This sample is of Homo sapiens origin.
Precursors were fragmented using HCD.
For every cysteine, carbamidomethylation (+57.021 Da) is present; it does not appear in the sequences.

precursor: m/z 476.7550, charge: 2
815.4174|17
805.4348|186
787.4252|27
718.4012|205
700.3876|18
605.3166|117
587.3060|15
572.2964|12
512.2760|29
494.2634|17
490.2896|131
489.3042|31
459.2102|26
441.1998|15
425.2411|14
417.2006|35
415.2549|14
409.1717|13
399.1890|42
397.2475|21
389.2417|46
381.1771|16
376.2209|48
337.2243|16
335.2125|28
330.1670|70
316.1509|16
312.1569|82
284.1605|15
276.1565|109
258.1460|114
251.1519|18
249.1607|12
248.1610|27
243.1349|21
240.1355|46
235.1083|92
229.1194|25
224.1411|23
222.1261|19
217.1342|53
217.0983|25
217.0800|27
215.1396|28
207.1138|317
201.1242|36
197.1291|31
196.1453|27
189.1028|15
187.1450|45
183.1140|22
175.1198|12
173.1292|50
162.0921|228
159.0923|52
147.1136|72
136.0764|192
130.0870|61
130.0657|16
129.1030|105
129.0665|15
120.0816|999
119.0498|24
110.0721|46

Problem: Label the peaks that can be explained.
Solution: y1 = 147.11; y2 = 276.16; y3 = 389.24; y4 = 490.29; y5 = 605.32; y6 = 718.40; y7 = 805.43; b2 = 235.11; y1-H2O = 129.10; y1-NH3 = 130.09; y2-H2O = 258.15; y5-H2O = 587.31; y6-H2O = 700.39; y7-H2O = 787.43; b2-H2O = 217.10; a2 = 207.11; SL-CO internal = 173.13; SL-H2O internal = 183.11; TI-CO internal = 187.15; TI-H2O internal = 197.13; SL internal = 201.12; TI internal = 215.14; LD internal = 229.12; IE internal = 243.13; LDT-H2O internal = 312.16; SLD internal = 316.15; LDT internal = 330.17; SLDT internal = 417.20; DTIE internal = 459.21; imm F = 120.08

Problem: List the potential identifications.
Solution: FSLDTIEK
Assignment confidence: 99%